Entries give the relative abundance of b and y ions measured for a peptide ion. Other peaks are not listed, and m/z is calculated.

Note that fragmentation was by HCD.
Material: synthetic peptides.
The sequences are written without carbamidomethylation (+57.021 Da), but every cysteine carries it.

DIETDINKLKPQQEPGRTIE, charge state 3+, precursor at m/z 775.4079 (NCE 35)
148.0604 29 y1+
229.1183 60 b2+
358.1609 26 b3+
459.2086 9 b4+
574.2355 6 b5+
575.3148 6 y5+
577.7936 23 y10++
641.8411 26 y11++
672.3675 77 y6+
762.4307 9 y13++
801.4101 20 y7+
819.4521 20 y14++
875.9941 14 y15++
929.4687 23 y8+
933.5076 14 y16++
984.0314 29 y17++
1048.5527 17 y18++
1057.5272 9 y9+
1154.5801 100 y10+
1282.6750 23 y11+

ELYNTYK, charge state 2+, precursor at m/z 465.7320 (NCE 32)
147.1128 44 y1+
243.1339 10 b2+
310.1761 64 y2+
344.6687 18 y5++
401.2107 2 y6++
411.2238 65 y3+
525.2667 99 y4+
688.3301 100 y5+
801.4141 6 y6+

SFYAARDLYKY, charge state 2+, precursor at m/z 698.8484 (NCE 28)
182.0812 7 y1+
235.1077 21 b2+
310.1761 33 y2+
398.1711 11 b3+
462.7323 1 b8++
469.2082 3 b4+
473.2395 5 y3+
500.2665 2 y8++
544.2640 3 b9++
581.7982 14 y9++
586.3235 4 y4+
608.3115 5 b10++
655.3324 4 y10++
696.3464 3 b6+
701.3505 1 y5+
811.3734 17 b7+
857.4516 4 y6+
924.4574 33 b8+
928.4887 10 y7+
999.5258 19 y8+
1087.5208 100 b9+
1162.5891 21 y9+
1215.6157 7 b10+

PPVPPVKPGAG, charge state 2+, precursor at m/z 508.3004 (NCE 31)
195.1128 14 b2+
204.0979 1 y3+
294.1812 52 b3+
301.1506 30 y4+
313.1870 3 y7++
361.7134 100 y8++
391.2340 6 b4+
406.7551 3 b8++
411.2476 2 y9++
429.2456 5 y5+
435.2658 4 b9++
459.7740 5 y10++
470.7844 11 b10++
528.3140 1 y6+
587.3552 5 b6+
625.3668 13 y7+
715.4501 18 b7+
722.4196 94 y8+
821.4880 7 y9+
918.5407 8 y10+

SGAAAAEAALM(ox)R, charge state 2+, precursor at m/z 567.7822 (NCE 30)
145.0608 2 b2+
216.0979 32 b3+
287.1350 57 b4+
358.1721 37 b5+
389.1998 6 y7++
424.7184 3 y8++
429.2092 12 b6+
506.2755 26 y4+
558.2518 8 b7+
577.3126 53 y5+
706.3552 74 y6+
777.3923 100 y7+
848.4294 85 y8+
919.4666 12 y9+

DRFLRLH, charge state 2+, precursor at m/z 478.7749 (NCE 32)
156.0768 79 y1+
269.1608 11 y2+
272.1353 6 b2+
344.6981 15 b5++
401.2401 6 b6++
421.2614 100 y6++
425.2619 4 y3+
532.2878 4 b4+
538.3460 9 y4+
685.4144 17 y5+

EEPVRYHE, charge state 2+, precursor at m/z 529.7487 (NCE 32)
148.0604 6 y1+
259.0925 13 b2+
285.1194 10 y2+
400.7061 97 y6++
456.2221 28 b7++
465.2274 5 y7++
604.2838 10 y4+
611.3148 6 b5+
703.3522 8 y5+
774.3781 5 b6+
800.4050 100 y6+
929.4476 3 y7+

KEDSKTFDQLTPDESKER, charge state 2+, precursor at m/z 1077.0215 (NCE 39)
175.1190 49 y1+
258.1448 10 b2+
304.1616 12 y2+
373.1718 22 b3+
432.2565 7 y3+
460.2038 11 b4+
519.2885 44 y4+
588.2988 34 b5+
648.3311 100 y5+
689.3464 10 b6+
763.3581 8 y6+
836.4149 3 b7+
860.4108 90 y7+
951.4418 9 b8+
961.4585 39 y8+
1074.5426 35 y9+
1079.5004 5 b9+
1202.6012 44 y10+
1293.6321 5 b11+
1317.6281 28 y11+
1464.6965 32 y12+
1565.7441 28 y13+
1693.8391 4 y14+
1780.8712 3 y15+